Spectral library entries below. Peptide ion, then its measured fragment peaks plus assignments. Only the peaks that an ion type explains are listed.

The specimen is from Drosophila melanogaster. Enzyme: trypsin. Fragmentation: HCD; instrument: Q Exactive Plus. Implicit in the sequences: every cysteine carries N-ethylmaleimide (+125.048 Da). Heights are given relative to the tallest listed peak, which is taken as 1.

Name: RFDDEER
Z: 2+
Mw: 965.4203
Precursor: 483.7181
Mass	Relative	annotation
84.045	0.164	imm. E-H2O
88.040	0.116	imm. D
102.056	0.209	imm. E
112.087	0.173	imm. R-NH3
120.081	0.039	imm. F
157.109	0.134	y1-H2O
158.093	0.190	y1-NH3
175.119	0.879	y1
217.082	0.053	internal DE-CO
245.078	0.063	internal DE
287.135	0.052	y2-NH3
304.162	1.000	y2
304.176	0.046	b2
419.204	0.283	b3
433.204	0.470	y3
474.712	0.066	precursor-H2O^2
475.205	0.710	precursor-NH3^2
517.203	0.101	b4-NH3
534.231	0.589	b4
548.232	0.221	y4
635.279	0.069	a5
646.245	0.062	b5-NH3
663.273	0.590	b5
764.321	0.087	a6
775.289	0.045	b6-NH3
792.316	0.269	b6
810.327	0.217	y6
Assignment confidence: 0.99